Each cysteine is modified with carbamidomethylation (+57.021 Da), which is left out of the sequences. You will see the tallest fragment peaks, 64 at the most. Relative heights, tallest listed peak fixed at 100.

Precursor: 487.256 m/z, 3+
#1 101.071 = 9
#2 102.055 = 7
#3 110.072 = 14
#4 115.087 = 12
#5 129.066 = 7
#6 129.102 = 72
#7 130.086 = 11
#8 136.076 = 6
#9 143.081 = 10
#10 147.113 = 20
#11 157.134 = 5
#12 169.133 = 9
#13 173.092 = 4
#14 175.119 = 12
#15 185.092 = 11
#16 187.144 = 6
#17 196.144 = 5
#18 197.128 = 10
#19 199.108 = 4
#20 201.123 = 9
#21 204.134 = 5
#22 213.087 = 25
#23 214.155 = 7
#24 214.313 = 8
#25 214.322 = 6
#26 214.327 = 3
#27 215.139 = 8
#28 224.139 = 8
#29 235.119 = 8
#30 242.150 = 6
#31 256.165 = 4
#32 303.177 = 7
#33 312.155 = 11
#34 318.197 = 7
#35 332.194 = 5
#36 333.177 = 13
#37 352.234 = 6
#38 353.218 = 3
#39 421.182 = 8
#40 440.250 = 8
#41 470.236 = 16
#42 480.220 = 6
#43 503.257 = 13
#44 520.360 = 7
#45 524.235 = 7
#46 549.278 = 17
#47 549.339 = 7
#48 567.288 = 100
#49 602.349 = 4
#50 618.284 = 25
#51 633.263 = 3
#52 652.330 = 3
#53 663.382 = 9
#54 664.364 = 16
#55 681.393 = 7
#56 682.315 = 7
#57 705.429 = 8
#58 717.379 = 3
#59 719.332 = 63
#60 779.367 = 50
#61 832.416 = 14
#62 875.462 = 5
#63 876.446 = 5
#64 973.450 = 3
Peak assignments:
* 567.288 = y5
* 129.102 = y1-H2O
* 779.367 = y7
* 213.087 = DP internal
* 147.113 = y1
* 549.278 = y5-H2O
* 664.364 = b6-NH3
* 470.236 = y4
* 110.072 = imm(H)
* 333.177 = y3
* 312.155 = PVD internal
* 130.086 = y1-NH3
* 185.092 = DP-CO internal
* 197.128 = PV internal
* 663.382 = b6-H2O
* 169.133 = PV-CO internal
* 101.071 = a1
* 440.250 = KPVD internal
* 224.139 = b2-H2O
* 421.182 = PHGE internal
* 235.119 = PH internal
* 214.155 = a2
* 102.055 = imm(E)
* 682.315 = y6
* 549.339 = b5-NH3
* 524.235 = PVDPD internal
* 681.393 = b6
* 242.150 = b2
* 352.234 = b3-H2O
* 876.446 = b8-NH3
* 875.462 = b8-H2O
* 332.194 = b6-H2O++
* 353.218 = b3-NH3
* 633.263 = PDPHGE internal
Potential peptides: {"QLKPVDPDPHGEK": 0.99}
PTMs: none
Monoisotopic mass: 1458.7467 Da
Observed mass: 1458.746 Da
Order not shown by the fragments: Q1-L2, K3-D6, G11-E12

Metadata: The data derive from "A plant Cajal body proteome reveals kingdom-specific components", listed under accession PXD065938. Biological source: Nicotiana benthamiana. The protease here was trypsin. Where isotope peaks gave a fragment's charge, it was converted to its singly charged m/z.